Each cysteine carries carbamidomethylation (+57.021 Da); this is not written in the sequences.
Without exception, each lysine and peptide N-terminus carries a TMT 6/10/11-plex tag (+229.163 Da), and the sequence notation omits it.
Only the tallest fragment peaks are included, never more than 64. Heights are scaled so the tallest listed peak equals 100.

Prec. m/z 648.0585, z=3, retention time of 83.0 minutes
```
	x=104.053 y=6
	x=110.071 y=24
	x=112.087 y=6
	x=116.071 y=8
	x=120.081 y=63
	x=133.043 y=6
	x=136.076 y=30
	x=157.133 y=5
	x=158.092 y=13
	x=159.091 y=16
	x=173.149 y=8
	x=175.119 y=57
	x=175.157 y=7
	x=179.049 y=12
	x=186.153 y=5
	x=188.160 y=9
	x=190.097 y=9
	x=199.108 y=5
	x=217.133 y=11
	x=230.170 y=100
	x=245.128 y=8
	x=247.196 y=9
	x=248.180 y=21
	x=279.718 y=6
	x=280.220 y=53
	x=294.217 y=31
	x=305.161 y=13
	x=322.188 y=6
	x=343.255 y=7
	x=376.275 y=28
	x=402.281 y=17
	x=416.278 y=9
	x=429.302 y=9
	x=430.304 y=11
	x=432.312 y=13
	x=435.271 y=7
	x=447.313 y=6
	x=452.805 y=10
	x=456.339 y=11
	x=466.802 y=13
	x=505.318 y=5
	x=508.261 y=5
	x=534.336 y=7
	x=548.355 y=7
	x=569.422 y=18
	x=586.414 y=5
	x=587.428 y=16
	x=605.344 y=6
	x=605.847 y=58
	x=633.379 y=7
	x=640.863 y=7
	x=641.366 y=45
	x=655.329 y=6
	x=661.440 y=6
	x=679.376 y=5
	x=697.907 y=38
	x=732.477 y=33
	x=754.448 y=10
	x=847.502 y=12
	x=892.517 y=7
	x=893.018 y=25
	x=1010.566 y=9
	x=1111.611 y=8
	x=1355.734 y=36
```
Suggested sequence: KPFTYDALLLFR
P(correct): 0.99
Modified residues: only the fixed ones
Chemical formula: C89[13C]8H150N18[15N]2O21
Monoisotopic mass: 1941.1494 Da
Error: +2.2 ppm
Share of listed intensity explained: 60%
Bonds covered: 10 of 11
Species: Oreochromis niloticus
Observed mass: 1941.154 Da
Order taken from the database: P2-F3
Fragment matches:
112.087  immonium R-NH3
120.081  immonium F
136.076  immonium Y
158.092  y(1)-NH3
175.119  y(1)
217.133  PF-CO internal
230.170  intact tag
245.128  PF internal
294.217  b(1) 2+
305.161  y(2)-NH3
322.188  y(2)
416.278  b(3) 2+
435.271  y(3)
466.802  b(4) 2+
548.355  y(4)
587.428  b(1)
605.847  b(6) 2+
641.366  b(7) 2+
661.440  y(5)
697.907  b(8) 2+
732.477  y(6)
754.448  b(9) 2+
847.502  y(7)
1010.566  y(8)
1111.611  y(9)
1355.734  y(11)

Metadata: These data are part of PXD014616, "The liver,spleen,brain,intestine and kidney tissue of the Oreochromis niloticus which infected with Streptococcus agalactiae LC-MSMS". The biological material was derived from Oreochromis niloticus niloticus. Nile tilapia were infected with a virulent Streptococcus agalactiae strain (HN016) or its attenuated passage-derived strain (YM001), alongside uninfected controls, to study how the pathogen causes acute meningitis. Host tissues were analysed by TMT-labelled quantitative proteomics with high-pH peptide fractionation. Sample details: fraction: 10. For digestion, trypsin was used. MS2 spectra: HCD, acquired on Q Exactive.